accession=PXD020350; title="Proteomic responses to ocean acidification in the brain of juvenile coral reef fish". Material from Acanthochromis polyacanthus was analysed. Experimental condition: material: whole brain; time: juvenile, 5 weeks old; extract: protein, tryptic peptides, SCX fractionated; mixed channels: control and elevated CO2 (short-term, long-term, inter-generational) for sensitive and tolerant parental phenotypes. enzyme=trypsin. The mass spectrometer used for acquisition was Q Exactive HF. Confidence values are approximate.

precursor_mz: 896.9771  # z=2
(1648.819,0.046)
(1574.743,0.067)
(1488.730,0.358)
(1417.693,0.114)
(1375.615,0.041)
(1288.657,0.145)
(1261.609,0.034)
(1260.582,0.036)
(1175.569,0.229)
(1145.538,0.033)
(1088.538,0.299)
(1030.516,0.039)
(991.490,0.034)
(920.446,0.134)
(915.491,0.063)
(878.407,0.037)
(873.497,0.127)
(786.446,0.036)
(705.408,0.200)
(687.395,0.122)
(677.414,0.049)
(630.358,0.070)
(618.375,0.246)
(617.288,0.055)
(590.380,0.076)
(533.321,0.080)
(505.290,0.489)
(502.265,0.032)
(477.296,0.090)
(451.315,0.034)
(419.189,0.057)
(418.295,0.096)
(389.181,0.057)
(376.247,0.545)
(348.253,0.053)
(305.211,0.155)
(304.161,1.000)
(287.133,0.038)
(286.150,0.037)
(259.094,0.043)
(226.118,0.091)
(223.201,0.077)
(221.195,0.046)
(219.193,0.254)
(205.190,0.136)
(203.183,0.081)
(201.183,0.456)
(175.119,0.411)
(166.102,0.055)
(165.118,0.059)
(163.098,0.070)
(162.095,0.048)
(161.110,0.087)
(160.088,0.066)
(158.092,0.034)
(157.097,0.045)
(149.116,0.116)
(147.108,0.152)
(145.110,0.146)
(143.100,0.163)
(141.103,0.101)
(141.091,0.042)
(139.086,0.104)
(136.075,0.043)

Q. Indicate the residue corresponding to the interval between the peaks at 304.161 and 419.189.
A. That is a gap of 115.028, so it matches aspartate (D) (residue mass 115.027).

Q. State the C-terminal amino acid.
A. Arginine, symbol R.

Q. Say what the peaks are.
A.
y1 175.119
y2 304.161
y3 419.189
y7 920.446
y8 991.490
y9 1088.538
y10 1175.569
y11 1288.657
y12 1417.693
b1 376.247
b2 505.290
b3 618.375
b4 705.408
b6 873.497
y1-NH3 158.092
y2-H2O 286.150
y2-NH3 287.133
b4-H2O 687.395
a1 348.253
a2 477.296
a3 590.380
a4 677.414
internal PQ 226.118
internal PQY 389.181
internal PQYI 502.265
internal PQYID 617.288
imm. Y 136.075
whole tag 305.211

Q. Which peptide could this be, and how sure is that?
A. {"[iTRAQ8plex]-AELSPAPQYIDER": "strong, 90%"}